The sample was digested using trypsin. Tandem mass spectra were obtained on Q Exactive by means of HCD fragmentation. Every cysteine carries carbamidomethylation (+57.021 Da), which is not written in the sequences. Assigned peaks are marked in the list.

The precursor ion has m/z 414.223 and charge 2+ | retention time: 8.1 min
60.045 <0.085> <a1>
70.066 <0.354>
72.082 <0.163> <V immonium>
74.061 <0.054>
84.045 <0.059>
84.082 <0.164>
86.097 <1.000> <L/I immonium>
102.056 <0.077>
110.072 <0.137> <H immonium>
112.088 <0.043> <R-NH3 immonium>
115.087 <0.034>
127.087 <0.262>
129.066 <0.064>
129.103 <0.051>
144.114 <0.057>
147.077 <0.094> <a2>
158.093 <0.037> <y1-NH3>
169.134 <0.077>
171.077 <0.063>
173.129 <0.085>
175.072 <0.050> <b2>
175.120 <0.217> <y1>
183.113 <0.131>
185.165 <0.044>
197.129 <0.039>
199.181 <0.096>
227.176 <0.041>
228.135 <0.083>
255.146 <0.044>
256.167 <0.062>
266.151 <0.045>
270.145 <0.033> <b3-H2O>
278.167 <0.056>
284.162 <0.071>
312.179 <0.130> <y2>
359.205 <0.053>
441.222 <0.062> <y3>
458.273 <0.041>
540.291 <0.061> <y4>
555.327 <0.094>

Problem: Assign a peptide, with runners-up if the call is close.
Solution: SSLVQ(deam)HR (confident, 99%)

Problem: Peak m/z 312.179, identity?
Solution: At m/z 312.179: y2, corresponding to the last 2 residues (HR), charge 1+.